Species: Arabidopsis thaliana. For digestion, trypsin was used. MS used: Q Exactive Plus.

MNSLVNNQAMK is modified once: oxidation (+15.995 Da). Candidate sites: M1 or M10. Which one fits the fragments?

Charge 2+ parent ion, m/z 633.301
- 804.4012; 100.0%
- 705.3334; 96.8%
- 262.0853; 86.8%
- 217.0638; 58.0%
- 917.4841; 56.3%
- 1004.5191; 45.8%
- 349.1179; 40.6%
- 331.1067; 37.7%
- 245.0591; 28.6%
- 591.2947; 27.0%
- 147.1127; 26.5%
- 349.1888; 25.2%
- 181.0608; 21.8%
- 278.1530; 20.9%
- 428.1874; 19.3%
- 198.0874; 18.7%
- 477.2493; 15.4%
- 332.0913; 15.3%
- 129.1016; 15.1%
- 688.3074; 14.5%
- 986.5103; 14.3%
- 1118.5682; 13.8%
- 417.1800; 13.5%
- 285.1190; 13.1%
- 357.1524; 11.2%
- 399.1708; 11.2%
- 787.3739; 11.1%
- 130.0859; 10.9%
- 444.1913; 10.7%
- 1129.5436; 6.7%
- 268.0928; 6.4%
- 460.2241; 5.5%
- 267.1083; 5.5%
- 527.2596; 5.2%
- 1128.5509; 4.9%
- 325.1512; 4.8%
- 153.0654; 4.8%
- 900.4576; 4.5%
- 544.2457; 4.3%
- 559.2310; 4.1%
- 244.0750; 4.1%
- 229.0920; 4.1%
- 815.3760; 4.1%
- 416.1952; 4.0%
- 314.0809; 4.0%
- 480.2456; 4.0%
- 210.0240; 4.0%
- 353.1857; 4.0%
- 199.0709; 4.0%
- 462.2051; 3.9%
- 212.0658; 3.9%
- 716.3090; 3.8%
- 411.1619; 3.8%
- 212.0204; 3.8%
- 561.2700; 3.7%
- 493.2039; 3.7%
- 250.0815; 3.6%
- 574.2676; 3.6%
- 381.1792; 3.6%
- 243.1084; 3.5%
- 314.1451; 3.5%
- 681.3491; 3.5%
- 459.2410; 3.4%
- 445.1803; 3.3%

Take b2 at 262.0853, y6 at 705.3334 and y7 at 804.4012: this evidence fits M1 and not M10. The location is M1: M[Oxidation]NSLVNNQAMK.

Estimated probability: 99%
Identified fragments:
- y1-H2O, 129.1016
- y1-NH3, 130.0859
- y1, 147.1127
- b2-CH4SO, 198.0874
- int(NN), 229.0920
- int(NQ), 243.1084
- b2-H2O, 244.0750
- b2-NH3, 245.0591
- b2, 262.0853
- y2, 278.1530
- b3-CH4SO, 285.1190
- int(NQA), 314.1451
- b3-H2O, 331.1067
- b3-NH3, 332.0913
- b3, 349.1179
- y3, 349.1888
- int(NNQ), 357.1524
- int(NNQA), 428.1874
- b4-H2O, 444.1913
- b4-NH3, 445.1803
- y8^2, 459.2410
- y4-NH3, 460.2241
- b4, 462.2051
- y4, 477.2493
- b5-NH3, 544.2457
- b5, 561.2700
- y5-NH3, 574.2676
- y5, 591.2947
- y6-NH3, 688.3074
- y6, 705.3334
- y7-NH3, 787.3739
- y7, 804.4012
- y8-NH3, 900.4576
- y8, 917.4841
- y9-H2O, 986.5103
- y9, 1004.5191
- y10, 1118.5682